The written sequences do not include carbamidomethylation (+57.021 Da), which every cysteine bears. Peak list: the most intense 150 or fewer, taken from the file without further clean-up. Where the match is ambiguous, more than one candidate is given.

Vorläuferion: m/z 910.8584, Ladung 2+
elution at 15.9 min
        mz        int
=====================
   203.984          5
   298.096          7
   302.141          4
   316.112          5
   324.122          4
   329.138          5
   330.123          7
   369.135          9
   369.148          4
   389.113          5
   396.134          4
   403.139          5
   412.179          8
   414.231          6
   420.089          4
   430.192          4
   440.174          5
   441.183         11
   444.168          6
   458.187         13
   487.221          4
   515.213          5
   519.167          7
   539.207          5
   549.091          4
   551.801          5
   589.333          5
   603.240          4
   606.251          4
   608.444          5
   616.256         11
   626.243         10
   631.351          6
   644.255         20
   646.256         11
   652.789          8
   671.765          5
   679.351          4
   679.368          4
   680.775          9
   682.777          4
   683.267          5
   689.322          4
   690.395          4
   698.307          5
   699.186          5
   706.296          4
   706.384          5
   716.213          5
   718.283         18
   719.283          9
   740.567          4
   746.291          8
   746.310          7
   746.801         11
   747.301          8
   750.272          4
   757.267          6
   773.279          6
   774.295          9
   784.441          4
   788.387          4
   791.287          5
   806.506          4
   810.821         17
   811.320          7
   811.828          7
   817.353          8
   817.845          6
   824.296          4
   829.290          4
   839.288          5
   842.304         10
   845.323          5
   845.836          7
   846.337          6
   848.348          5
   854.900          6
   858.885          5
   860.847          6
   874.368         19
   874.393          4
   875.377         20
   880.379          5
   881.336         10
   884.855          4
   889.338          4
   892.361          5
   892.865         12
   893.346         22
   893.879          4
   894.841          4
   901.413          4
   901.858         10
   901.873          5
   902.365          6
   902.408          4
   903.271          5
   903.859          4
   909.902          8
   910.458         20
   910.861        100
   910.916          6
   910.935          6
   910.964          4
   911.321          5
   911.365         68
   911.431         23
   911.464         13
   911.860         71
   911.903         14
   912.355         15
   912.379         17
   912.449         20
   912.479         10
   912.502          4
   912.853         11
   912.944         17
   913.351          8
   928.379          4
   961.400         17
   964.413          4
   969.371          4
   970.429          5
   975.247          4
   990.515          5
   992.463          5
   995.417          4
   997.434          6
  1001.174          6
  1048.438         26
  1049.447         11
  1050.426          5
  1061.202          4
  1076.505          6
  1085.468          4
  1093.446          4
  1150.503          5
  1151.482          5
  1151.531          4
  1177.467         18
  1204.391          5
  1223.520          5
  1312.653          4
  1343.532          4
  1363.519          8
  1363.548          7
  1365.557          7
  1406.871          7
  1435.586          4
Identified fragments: 718.28 y6 | 817.35 y7 +V | 874.37 y8 +G | 961.40 y9 +S | 1048.44 y10 +S | 1177.47 y11 +E | 1363.55 y13 +GE | 746.31 y15(2+) +GA | 810.82 y16(2+) +E | 458.19 b5 | 515.21 b6 +G | 644.26 b7 +E | 369.14 b4-H2O | 440.17 b5-H2O | 626.24 b7-H2O | 842.30 b9-H2O | 302.14 a3 | 430.19 a5 | 616.26 a7 | 901.86 p-H2O(2+) | 910.86 p(2+) | 316.11 int. GEE | 719.28 y6+i | 811.32 y16(2+)+i | 811.83 y16(2+)+2i | 875.38 y8+i | 902.37 p-H2O(2+)+i | 1049.45 y10+i
ID: EAEGAGEESSGVDTMTHN (99%)
Modifications: none; Elemental formula: C70H109N21O34S; Calculated mass: 1819.7167 Da; Precursor error: -7.9 ppm; Share of listed intensity explained: 31%; Source protein: Sorting nexin-4 (SNX4, O95219); Protein positions: 34-51; Measured neutral mass: 1819.702 Da; Peptide ends: one end was not made by the enzyme; Order not shown by the fragments: E1-A2, G4-A5, D13-N18

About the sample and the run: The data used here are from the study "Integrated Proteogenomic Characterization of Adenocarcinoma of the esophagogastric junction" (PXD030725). Organism(s): Homo sapiens. enzyme=trypsin. The instrument in this experiment was autoflex.